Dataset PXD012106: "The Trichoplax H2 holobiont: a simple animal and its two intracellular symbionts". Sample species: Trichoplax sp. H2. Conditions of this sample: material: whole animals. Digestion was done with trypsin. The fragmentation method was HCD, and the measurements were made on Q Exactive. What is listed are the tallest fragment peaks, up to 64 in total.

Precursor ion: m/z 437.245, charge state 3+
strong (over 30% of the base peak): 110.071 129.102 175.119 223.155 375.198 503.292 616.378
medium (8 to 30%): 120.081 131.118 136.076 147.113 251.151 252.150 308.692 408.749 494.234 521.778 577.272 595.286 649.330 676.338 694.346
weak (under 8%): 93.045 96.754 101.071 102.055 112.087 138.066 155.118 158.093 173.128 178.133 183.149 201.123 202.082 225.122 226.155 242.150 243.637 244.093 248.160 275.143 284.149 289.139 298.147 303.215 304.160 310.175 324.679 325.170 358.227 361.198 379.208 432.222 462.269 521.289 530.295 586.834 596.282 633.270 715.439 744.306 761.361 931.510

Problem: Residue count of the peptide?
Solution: The peptide is 11 residues long.

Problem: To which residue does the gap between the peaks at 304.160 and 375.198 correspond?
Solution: The peaks are 71.038 apart, matching alanine (A) with residue mass 71.037.

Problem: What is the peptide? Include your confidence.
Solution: HIQDTVLKAER
ID confidence: secure

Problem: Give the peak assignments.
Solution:
175.119  y1 +R
304.160  y2 +E
375.198  y3 +A
503.292  y4 +K
252.150  y4(2+)
616.378  y5 +L
308.692  y5(2+)
715.439  y6 +V
358.227  y6(2+)
408.749  y7(2+) +T
931.510  y8 +D
530.295  y9(2+) +Q
586.834  y10(2+) +I
251.151  b2 +HI
379.208  b3 +Q
494.234  b4 +D
595.286  b5 +T
298.147  b5(2+)
694.346  b6 +V
158.093  y1-17
243.637  y4-17(2+)
521.289  y9-18(2+)
521.778  y9-17(2+)
361.198  b3-18
577.272  b5-18
289.139  b5-18(2+)
676.338  b6-18
223.155  a2
173.128  internal-TV-28
201.123  internal-TV
242.150  internal-IQ
244.093  internal-QD
101.071  imm. Q
102.055  imm. E
110.071  imm. H
112.087  imm. R-17